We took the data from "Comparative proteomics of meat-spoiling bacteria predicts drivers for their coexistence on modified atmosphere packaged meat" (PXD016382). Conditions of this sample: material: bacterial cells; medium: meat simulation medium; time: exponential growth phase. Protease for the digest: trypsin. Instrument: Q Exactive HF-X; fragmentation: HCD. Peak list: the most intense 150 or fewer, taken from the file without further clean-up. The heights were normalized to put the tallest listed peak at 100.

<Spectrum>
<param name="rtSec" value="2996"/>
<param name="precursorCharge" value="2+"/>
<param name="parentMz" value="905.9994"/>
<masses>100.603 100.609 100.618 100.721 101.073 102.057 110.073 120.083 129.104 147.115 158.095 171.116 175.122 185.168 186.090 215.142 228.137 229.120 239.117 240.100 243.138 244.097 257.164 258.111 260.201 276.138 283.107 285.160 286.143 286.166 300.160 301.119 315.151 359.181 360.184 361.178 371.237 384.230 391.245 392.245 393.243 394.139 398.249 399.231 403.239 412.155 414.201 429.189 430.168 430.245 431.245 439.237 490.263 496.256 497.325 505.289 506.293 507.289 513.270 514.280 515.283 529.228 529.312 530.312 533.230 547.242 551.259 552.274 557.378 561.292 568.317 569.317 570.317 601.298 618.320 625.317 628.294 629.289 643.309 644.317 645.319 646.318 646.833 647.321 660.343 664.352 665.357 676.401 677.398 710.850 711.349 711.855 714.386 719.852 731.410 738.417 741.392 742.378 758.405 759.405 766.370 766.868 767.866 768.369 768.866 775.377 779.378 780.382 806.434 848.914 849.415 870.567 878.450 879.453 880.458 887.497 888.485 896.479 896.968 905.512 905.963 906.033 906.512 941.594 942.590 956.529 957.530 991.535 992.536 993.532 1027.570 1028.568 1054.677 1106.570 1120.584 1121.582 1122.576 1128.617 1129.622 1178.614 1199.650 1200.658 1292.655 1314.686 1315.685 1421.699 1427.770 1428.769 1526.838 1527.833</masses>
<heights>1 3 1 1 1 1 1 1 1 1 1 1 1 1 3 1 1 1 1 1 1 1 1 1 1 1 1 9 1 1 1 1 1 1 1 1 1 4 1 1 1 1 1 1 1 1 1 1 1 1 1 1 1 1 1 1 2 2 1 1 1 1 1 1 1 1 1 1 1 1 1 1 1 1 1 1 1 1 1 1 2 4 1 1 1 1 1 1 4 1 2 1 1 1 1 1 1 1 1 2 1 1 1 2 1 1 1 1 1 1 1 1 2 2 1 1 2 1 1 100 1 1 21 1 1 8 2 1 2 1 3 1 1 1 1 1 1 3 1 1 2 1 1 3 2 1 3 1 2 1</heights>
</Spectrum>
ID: NAVVIDATAPNEQSLLR (prob. 99%)
Elemental formula: C77H131N23O27
Precursor mass error: +14.2 ppm
Cleavages seen: 9 of 16
Protein: DNA polymerase III subunit delta (BTBSAS_110020, A0A1D2KIY1)
Organism: Brochothrix thermosphacta
Precursor neutral mass: 1809.984 Da
Fragment annotation:
Q immonium: 101.073
E immonium: 102.057
a2: 158.095
y1: 175.122
b2: 186.090
a3: 257.164
b3: 285.160
b3 M+1: 286.166
b4: 384.230
internal VIDA: 399.231
y13^2: 714.386
y8: 956.529
y8 M+1: 957.530
y9: 1027.570
y9 M+1: 1028.568
y10: 1128.617
y10 M+1: 1129.622
y11: 1199.650
y11 M+1: 1200.658
y12: 1314.686
y12 M+1: 1315.685
y13: 1427.770
y13 M+1: 1428.769
y14: 1526.838
y14 M+1: 1527.833
Likely interfering peptide: AVEELTLIAGQKPVITK (2+, m/z 905.55): y1 147.115, b2 171.116, b3 300.160, y5 557.378, y9 941.594, y10 1054.677